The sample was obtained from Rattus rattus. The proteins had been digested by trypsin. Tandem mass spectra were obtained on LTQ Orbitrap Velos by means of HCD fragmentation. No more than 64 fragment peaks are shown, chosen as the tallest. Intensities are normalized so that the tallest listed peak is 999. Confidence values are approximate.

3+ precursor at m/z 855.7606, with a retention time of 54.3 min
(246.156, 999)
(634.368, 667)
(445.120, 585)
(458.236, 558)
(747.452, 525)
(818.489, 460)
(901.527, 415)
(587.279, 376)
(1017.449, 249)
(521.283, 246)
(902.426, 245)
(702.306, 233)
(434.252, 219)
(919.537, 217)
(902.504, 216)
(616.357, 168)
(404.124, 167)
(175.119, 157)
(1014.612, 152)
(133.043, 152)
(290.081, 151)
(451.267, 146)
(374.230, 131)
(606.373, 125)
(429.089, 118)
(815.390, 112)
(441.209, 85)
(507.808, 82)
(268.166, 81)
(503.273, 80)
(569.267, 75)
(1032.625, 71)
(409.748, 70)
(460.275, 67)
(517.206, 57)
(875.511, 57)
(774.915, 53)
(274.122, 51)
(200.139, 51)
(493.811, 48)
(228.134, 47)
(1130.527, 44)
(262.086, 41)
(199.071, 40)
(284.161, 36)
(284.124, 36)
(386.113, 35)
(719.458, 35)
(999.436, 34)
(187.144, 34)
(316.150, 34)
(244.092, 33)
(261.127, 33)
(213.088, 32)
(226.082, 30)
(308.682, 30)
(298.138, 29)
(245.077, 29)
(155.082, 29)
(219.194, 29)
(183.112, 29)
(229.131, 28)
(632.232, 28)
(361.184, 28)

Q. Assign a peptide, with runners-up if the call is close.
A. (+304.21)-ESIIATLC(+57.02)ENLDSLDEPDAR
Conf.: 0.99

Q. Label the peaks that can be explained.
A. 175.119 y1; 246.156 y2; 361.184 y3; 458.236 y4; 587.279 y5; 702.306 y6; 815.390 y7; 902.426 y8; 1017.449 y9; 1130.527 y10; 434.252 b1; 521.283 b2; 634.368 b3; 747.452 b4; 818.489 b5; 919.537 b6; 1032.625 b7; 229.131 y2-NH3; 441.209 y4-NH3; 569.267 y5-H2O; 999.436 y9-H2O; 503.273 b2-H2O; 616.357 b3-H2O; 901.527 b6-H2O; 1014.612 b7-H2O; 606.373 a3; 719.458 a4; 200.139 int. NL-CO; 213.088 int. PD; 226.082 int. EN-H2O; 228.134 int. NL; 244.092 int. EN; 245.077 int. DE; 262.086 int. C(+57.02)E-CO; 274.122 int. LC(+57.02); 284.124 int. PDA; 290.081 int. C(+57.02)E; 298.138 int. LDS-H2O; 316.150 int. LDS; 386.113 int. C(+57.02)EN-H2O; 404.124 int. C(+57.02)EN; 517.206 int. LC(+57.02)EN; 133.043 imm C(cam)

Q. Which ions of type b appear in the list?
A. b1, b2, b3, b4, b5, b6 and b7.

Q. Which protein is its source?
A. AP-2 complex subunit beta (Ap2b1, P62944, Rattus norvegicus), residues 426 to 445.

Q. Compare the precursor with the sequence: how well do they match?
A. theoretical_mz=855.7600; error=+0.7 ppm.